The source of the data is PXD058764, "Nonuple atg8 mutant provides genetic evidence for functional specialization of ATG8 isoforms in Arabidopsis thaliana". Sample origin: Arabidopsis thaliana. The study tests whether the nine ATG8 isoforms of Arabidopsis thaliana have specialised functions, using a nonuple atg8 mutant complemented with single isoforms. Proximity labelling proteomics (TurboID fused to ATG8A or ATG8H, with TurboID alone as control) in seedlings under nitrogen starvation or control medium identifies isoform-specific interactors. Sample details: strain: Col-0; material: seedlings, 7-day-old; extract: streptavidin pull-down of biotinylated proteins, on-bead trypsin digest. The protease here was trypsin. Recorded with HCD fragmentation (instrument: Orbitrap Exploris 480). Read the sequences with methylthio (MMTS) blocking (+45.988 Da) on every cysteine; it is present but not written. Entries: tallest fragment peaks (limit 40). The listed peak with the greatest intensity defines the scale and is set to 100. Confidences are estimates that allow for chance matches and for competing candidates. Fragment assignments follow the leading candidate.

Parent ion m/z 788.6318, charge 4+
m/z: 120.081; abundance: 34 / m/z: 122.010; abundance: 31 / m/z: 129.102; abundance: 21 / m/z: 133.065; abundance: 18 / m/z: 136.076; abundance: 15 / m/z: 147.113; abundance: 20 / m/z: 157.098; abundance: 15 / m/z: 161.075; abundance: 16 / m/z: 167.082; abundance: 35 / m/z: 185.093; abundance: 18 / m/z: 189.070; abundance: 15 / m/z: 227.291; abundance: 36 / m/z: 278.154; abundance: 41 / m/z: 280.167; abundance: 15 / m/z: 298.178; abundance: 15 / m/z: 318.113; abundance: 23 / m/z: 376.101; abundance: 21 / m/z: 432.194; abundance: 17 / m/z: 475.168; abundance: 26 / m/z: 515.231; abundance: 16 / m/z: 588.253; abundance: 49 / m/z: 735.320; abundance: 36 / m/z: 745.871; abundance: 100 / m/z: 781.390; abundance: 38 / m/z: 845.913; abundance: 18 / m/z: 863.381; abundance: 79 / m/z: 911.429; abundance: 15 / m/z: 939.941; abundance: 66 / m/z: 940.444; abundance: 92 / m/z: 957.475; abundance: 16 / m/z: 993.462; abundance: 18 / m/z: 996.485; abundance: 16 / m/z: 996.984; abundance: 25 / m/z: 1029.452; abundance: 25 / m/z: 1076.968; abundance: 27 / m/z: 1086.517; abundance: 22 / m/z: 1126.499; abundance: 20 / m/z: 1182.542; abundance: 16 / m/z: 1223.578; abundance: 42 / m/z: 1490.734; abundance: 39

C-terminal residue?
K = lysine.

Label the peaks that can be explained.
147.113 y1 +K, 278.154 y2 +M, 957.475 y8, 1086.517 y9 +E, 1223.578 y10 +H, 1490.734 y13 +PGI, 745.871 y13^2, 781.390 y14^2 +A, 845.913 y15^2 +E, 911.429 y16^2 +M, 939.941 y17^2 +G, 996.485 y18^2 +I, 376.101 b3 +CPE, 475.168 b4 +V, 588.253 b5 +L, 735.320 b6 +F, 863.381 b7 +Q, 129.102 y1-18, 940.444 y8-17, 1029.452 b9-18, 122.010 a1, 157.098 internal PS-28, 161.075 internal GM-28, 167.082 internal PS-18, 185.093 internal PS, 189.070 internal GM, 280.167 internal PSL-18, 298.178 internal PSL, 318.113 internal GME, 120.081 imm F, 136.076 imm Y, 996.984 y18^2 M+1

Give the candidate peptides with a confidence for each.
CPEVLFQPSLIGMEAPGIHETTYNSIMK
Reliability: high, 98%
Could also be: none

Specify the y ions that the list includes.
y1, y2, y8, y9, y10, y13, y14, y15, y16, y17 and y18.

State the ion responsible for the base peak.
The peak at m/z 745.871 is the ion y13^2, which here means the last 13 residues (PGIHETTYNSIMK), charge 2+.

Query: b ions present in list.
b3, b4, b5, b6 and b7.